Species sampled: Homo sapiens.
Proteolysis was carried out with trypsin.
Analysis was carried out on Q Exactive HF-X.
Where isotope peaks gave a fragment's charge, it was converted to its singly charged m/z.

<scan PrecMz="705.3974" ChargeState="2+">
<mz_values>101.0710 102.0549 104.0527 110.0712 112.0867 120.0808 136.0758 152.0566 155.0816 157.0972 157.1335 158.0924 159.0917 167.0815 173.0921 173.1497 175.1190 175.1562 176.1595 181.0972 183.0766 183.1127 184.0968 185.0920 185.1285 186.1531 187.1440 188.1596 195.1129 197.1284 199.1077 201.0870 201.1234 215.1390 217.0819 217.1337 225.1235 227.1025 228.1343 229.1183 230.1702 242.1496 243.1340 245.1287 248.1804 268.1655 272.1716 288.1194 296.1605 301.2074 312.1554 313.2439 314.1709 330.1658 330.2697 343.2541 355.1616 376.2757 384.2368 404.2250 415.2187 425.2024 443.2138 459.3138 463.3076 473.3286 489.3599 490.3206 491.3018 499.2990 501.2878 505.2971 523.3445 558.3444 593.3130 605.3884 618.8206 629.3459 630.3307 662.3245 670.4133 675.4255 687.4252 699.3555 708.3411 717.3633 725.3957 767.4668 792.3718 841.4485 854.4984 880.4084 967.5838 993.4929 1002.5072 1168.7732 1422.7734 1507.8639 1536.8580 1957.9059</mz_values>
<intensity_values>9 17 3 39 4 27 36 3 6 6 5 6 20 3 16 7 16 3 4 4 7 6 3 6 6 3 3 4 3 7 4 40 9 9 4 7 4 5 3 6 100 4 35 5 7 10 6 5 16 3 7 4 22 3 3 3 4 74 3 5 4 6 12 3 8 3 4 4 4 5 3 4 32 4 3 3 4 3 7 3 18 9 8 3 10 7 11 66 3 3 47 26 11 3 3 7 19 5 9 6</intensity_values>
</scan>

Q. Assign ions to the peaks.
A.
376.28 → y1 +K(tmt)
523.34 → y2 +F
670.41 → y3 +F
767.47 → y4 +P
854.50 → y5 +S
967.58 → y6 +I
201.09 → b2 +EA
314.17 → b3 +L
443.21 → b4 +E
183.08 → b2-H2O
296.16 → b3-H2O
425.20 → b4-H2O
102.05 → a1
173.09 → a2
415.22 → a4
312.16 → internal EIS-H2O
330.17 → internal EIS
120.08 → imm(F)
230.17 → cleaved tag

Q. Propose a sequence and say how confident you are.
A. EALEISPFFK(tmt)
Match confidence: high, 99%

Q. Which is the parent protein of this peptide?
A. Inositol-trisphosphate 3-kinase C (ITPKC, Q96DU7), residues 604 to 613.

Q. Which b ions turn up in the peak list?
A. b2, b3 and b4.